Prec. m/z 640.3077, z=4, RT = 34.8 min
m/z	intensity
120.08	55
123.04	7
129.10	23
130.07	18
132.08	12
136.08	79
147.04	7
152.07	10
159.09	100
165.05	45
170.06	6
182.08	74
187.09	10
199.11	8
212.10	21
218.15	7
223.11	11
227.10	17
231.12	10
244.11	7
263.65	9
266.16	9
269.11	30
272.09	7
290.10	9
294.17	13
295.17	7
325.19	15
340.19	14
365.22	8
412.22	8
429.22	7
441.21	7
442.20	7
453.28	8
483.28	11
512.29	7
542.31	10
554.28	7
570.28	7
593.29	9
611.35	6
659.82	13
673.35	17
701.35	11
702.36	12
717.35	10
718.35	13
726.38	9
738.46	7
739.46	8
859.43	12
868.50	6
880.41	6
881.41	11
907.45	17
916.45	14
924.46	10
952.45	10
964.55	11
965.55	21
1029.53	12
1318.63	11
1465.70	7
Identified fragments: 182.08 is y1 +Y, 269.11 is y2 +S, 593.29 is y5 +PNL, 907.45 is y8 +GEK, 266.16 is b2 +KH, 429.22 is b3 +Y, 542.31 is b4 +L, 673.35 is b5 +M, 859.43 is b6 +W, 916.45 is b7 +G, 1029.53 is b8 +L, 1318.63 is b11 +SSD, 659.82 is b11^2, 1465.70 is b12 +F, 212.10 is internal PN, 244.11 is internal WG, 272.09 is internal SSD-H2O, 290.10 is internal SSD, 325.19 is internal PNL, 412.22 is internal GEKP, 120.08 is immonium F, 136.08 is immonium Y, 159.09 is immonium W
Ranking:
#1 KHYLMWGLSSDFWGEKPNLSY (prob. 0.99)
PTMs: none
Elemental formula: C121H168N28O32S
Calculated mass: 2557.2100 Da
Precursor error: -3.2 ppm
Intensity explained: 55%
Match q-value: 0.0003
From protein: Complement C3 (C3, P01024)
Residues: 1600-1620
Organism: Homo sapiens
Cleavage: one end was not made by the enzyme

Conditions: The sample comes from Homo sapiens. Serum diluted in 8 M urea, reduced (DTT), alkylated (IAA), trypsin digested, SepPak desalted; 500 ng on EASY-nLC 1200 with 40 cm C18 column, Q Exactive HF, data-dependent top-15 HCD. The sample: material: serum; clinical group: HLA-conferred type 1 diabetes risk; time: time of delivery. Digestion of the proteins employed trypsin. The peptide ions were fragmented by HCD; the mass spectrometer was Q Exactive HF.